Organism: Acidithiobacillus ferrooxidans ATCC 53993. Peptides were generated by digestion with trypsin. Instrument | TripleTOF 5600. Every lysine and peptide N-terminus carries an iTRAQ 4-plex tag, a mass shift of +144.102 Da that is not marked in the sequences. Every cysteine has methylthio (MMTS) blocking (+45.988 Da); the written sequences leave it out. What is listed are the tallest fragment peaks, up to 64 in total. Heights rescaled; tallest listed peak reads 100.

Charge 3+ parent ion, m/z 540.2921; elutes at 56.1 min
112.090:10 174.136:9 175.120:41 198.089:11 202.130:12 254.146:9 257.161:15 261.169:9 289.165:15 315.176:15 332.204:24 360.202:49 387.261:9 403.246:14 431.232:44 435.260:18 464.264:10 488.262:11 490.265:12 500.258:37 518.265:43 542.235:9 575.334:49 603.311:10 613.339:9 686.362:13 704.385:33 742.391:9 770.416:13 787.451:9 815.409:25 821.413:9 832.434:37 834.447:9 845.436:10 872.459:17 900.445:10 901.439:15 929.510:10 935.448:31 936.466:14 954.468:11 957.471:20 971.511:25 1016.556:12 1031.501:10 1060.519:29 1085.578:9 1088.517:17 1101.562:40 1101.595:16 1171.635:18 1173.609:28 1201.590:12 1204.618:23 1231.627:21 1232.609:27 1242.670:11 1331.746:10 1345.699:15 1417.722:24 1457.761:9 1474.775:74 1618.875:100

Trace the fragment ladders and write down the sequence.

Precursor m/z = 540.2921, charge = 3+, neutral mass = 1617.854 Da.

Series: y; read from: C-terminus; start: water plus a proton (19.018):
y1 175.120: +156.102 = R
y 575.334: +400.214 = a stretch that the mass alone does not identify
y 704.385: +129.051 = E
y 832.434: +128.049 = Q
What remains between the final y ion and the whole peptide (MH+)? 786.43 = a stretch that the mass alone does not identify

Take a proton (1.007) as the start and read the b series from the N-terminus:
b1 202.130: +201.123 = G with the terminal +144.10
b2 289.165: +87.035 = S
b3 360.202: +71.037 = A
b4 431.232: +71.030 = A
b5 518.265: +87.033 = S
b7 787.451: +269.186 = possibly L/I + R (order not shown)
b 1101.562: +314.111 = a stretch that the mass alone does not identify
b 1232.609: +131.047 = M
b 1345.699: +113.090 = L/I
MH+ minus water minus the last b ion: 255.15 = possibly R + V (order not shown)

b 1101.562 plus y 575.334 differs from the neutral mass plus two protons by 57.03 = G
b 1345.699 plus y 175.120 differs from the neutral mass plus two protons by 99.05 = V

What the steps support is GSAAS{269.186}QEGMLVR; they leave the rest open. Any L could be I.

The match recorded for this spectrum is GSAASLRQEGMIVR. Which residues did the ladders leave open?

The gap of 269.186 is LR, calculated 269.185.
Calculated mass 1617.874 Da; observed 1617.854 Da.

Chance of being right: 0.99
Fragment assignments:
y1+	175.120
y5+	575.334
y6+	704.385
y7+	832.434
b1+	202.130
b2+	289.165
b3+	360.202
b4+	431.232
b5+	518.265
b7+	787.451
b10+	1101.562
b11+	1232.609
b12+	1345.699
y2-NH3+	257.161
y6-H2O+	686.362
y7-NH3+	815.409
y8-NH3+	971.511
y10-NH3+	1171.635
y11-NH3+	1242.670
b5-H2O+	500.258
b6-H2O+	613.339
b7-NH3+	770.416
a1+	174.136
a2+	261.169
a3+	332.204
a11+	1204.618
prec+	1618.875